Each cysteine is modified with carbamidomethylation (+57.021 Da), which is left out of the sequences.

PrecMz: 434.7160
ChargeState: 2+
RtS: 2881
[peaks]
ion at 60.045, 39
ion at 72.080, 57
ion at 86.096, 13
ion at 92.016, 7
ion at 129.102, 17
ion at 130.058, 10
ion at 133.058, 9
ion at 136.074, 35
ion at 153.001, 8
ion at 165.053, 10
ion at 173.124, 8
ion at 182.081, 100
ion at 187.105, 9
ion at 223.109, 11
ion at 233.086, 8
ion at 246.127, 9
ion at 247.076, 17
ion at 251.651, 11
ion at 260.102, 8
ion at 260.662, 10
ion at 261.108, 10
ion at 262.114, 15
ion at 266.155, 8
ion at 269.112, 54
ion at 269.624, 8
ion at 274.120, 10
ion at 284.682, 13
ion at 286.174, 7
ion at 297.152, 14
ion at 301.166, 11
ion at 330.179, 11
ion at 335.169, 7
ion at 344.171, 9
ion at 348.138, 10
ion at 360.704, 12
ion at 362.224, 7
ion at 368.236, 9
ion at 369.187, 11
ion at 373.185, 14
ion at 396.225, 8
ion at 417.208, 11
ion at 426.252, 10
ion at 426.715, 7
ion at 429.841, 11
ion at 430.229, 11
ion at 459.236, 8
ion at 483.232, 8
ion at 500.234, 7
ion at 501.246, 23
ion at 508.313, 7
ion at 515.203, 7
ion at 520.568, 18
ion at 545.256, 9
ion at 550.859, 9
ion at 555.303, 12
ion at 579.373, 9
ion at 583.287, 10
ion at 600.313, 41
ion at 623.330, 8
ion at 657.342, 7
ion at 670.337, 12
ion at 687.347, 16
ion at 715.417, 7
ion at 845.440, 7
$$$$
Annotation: 182.081 -> y1 +Y, 269.112 -> y2 +S, 274.120 -> b2 +CI, 373.185 -> b3 +V, 501.246 -> b4 +Q, 600.313 -> b5 +V, 687.347 -> b6 +S, 483.232 -> b4-H2O, 583.287 -> b5-NH3, 246.127 -> a2, 187.105 -> internal VS, 60.045 -> immonium S, 72.080 -> immonium V, 86.096 -> immonium L/I, 136.074 -> immonium Y
Leading candidate: CIVQVSY
P(correct): 90%
Modifications: only the fixed ones; Chemical formula: C38H61N9O12S; Calculated monoisotopic mass: 867.4160 Da; Bond coverage: 5 of 6; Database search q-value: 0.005; Peptide ends: one end was not made by the enzyme; Order not fixed by the main ion series: C1-I2

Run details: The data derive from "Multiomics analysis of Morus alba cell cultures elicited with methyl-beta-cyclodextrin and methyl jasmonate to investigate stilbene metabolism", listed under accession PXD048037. The sample was obtained from Morus alba. The sample: material: suspension culture cells; extract: total protein, phenol extraction, tryptic digest. The protease used was trypsin. Peptides were fragmented with CID and the spectra were recorded on 6550 iFunnel Q-TOF LC/MS.